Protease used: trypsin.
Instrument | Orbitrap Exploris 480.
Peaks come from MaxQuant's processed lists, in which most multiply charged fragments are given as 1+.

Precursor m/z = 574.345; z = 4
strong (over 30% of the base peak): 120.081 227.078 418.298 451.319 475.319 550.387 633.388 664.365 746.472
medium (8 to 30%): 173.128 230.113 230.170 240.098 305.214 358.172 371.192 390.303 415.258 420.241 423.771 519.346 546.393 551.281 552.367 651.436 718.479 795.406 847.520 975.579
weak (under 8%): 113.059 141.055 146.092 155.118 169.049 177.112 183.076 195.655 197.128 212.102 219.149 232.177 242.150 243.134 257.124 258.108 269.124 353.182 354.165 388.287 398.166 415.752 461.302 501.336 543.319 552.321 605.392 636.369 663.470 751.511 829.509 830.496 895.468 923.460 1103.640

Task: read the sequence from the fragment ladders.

The neutral mass of the precursor (m/z 574.345, 4+) is 2293.351 Da.

y ions: C-terminus first, starting mass water plus a proton (19.018):
y1 451.319: +432.301 = K(+304.21)
y2 550.387: +99.068 = V
y3 663.470: +113.083 = L/I
Between the last y ion and the whole peptide (MH+): 1630.89 = a gap of unknown composition

We read the b series from the N-terminus, starting from a proton (1.007):
b1 418.298: +417.291 = L/I with the terminal +304.21
b2 519.346: +101.048 = T
b3 633.388: +114.042 = N
b4 746.472: +113.084 = L/I
b5 847.520: +101.048 = T
b6 975.579: +128.059 = Q
b7 1103.640: +128.061 = Q

Given the precursor mass, the b ion at 1103.640 and the y ion at 663.470 break bonds that are 528.26 apart: a gap of unknown composition

Sequence with mass gaps: (tmtpro)-LTNLTQQ<gap 528.26>LVK(tmtpro). I and L are not distinguished.

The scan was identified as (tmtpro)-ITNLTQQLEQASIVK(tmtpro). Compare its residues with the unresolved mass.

528.26 Da is LEQAS, whose residues add up to 528.254.
Calculated mass 2293.350 Da; observed 2293.351 Da.

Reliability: very strong
Annotated peaks:
212.102,TQ-H2O internal
230.113,TQ internal
240.098,EQ-H2O internal
242.150,QL internal
243.134,LE internal
257.124,QQ internal
258.108,EQ internal
305.214,cleaved tag
353.182,QLE-H2O internal
358.172,TQQ internal
371.192,QLE internal
390.303,a1
418.298,b1
451.319,y1
501.336,b2-H2O
519.346,b2
550.387,y2
605.392,a3
633.388,b3
663.470,y3
718.479,a4
746.472,b4
829.509,b5-H2O
830.496,b5-NH3
847.520,b5
975.579,b6
1103.640,b7